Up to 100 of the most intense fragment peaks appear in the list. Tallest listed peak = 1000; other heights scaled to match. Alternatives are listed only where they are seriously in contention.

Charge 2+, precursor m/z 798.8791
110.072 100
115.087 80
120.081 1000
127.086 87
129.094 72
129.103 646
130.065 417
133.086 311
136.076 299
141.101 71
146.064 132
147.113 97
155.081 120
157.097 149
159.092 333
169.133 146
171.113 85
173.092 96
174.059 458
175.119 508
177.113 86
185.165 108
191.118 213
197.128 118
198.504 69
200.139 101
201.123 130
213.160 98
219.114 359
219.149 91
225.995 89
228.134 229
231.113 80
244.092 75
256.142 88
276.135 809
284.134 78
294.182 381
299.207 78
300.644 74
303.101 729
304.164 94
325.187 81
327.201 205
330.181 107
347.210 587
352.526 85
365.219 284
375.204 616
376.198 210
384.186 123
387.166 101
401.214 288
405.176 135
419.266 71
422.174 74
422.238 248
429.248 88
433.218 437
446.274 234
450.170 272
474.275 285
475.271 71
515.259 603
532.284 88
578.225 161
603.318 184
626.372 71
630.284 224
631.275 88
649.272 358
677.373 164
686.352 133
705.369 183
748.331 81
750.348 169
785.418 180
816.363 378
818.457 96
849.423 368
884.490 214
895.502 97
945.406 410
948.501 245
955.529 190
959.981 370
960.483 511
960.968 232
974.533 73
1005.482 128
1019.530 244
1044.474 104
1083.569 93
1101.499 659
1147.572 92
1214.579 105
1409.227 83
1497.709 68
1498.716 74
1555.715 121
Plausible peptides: {"[+42.0106]-MEFQAVVM[+15.9949]AVGGGSR": "99%"}
PTMs: acetylation on the N-terminus and oxidation on M8 | Calculated monoisotopic mass: 1595.7436 Da | Error: +0.0 ppm | Explained intensity: 34% | Cleavages seen: 12 of 14 | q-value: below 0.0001 | Residues whose order the peaks leave open: G12-S14
Identified fragments:
120.081 → imm(F)
146.064 → a1
174.059 → b1
175.119 → y1
228.134 → internal-AVG
303.101 → b2
376.198 → y4
387.166 → internal-EFQ-H2O
405.176 → internal-EFQ
422.174 → a3
433.218 → y5
450.170 → b3
515.259 → y6-NH3
532.284 → y6
578.225 → b4
603.318 → y7
649.272 → b5
748.331 → b6
750.348 → y8
849.423 → y9
884.490 → y10-CH4SO
948.501 → y10
955.529 → y11-CH4SO
1019.530 → y11
1147.572 → y12
Likely also present: FAGVVPPVAGPWLGVEWDNPER, charge 3, m/z 798.07; its peaks: b2 219.114, b3 276.135, y2 304.164, b4 375.204, y3 401.214, y5 630.284, y6 816.363, b10 895.502, y7 945.406, y8 1044.474, y9 1101.499, y10 1214.579, y12 1497.709

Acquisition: The sample was sourced from Homo sapiens. Conditions of this sample: strain: HEK293; material: cell lysate; extract: GFP-Trap affinity pull-down. Digestion protease: trypsin. The instrument in this experiment was Q Exactive HF-X; ions were fragmented by HCD.